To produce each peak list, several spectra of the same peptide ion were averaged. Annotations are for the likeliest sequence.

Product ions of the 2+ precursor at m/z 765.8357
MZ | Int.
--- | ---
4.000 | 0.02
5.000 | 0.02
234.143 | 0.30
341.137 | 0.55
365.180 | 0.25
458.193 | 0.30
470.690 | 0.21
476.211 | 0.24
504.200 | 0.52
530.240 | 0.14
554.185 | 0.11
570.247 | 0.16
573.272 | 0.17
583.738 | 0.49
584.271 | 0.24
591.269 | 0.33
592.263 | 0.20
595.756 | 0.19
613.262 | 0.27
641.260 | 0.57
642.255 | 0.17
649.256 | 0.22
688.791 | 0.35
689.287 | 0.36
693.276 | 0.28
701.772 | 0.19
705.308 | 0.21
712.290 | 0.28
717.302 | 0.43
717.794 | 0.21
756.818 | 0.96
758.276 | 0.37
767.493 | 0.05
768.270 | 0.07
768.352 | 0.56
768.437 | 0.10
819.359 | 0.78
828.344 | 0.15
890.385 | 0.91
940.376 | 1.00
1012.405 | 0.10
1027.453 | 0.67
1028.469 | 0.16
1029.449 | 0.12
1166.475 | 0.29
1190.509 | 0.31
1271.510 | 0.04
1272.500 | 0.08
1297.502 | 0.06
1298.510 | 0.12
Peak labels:
234.143  y2
341.137  b4
365.180  y3
470.690  b9 2+
476.211  y4-H2O
504.200  b5
573.272  y5-H2O
583.738  b11 2+
591.269  y5
592.263  y5 isotope
595.756  y10 2+
613.262  a6
641.260  b6
642.255  b6 isotope
649.256  b12 2+
688.791  y12 2+
689.287  y12 2+ isotope
705.308  y6
712.290  b7
717.302  y13 2+
717.794  y13 2+ isotope
756.818  precursor-H2O 2+
819.359  y7
890.385  y8
940.376  b9
1027.453  y9
1028.469  y9 isotope
1166.475  b11
1190.509  y10
1297.502  b12
ID: PGGEYHANNPEMSK - secure, 99%
Modifications: none
Chemical formula: C64H95N19O23S
Theoretical neutral mass: 1529.6569 Da
Matched intensity: 78%
Cleavages seen: 10 of 13
From protein: Ferredoxin-dependent glutamate synthase, chloroplastic (GLSF, P23225)
Position in protein: 893-906
Taxon: Zea mays
Residues whose order the peaks leave open: G3-E4, P10-E11, S13-K14

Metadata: Biological source: Zea mays. How were the ions fragmented? By CID.